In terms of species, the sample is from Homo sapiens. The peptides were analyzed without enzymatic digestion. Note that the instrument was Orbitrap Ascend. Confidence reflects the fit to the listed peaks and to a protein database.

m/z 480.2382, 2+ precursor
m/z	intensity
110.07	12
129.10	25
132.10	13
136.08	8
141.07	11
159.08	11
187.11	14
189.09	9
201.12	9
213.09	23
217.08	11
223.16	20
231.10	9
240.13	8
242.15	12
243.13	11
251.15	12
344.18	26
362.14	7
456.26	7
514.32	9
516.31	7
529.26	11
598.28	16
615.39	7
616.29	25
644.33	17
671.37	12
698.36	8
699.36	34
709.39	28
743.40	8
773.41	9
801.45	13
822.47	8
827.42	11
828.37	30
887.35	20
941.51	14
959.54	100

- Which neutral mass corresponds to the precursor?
  958.462 Da, the result of (m/z minus 1.00728) times 2.

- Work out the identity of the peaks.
  y1: 132.10
a2: 159.08
y3: 344.18
b5: 529.26
b6-H2O: 598.28
b6: 616.29
y7: 773.41
b8: 828.37

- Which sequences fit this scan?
  GEKDVSPDL
P(correct): 0.99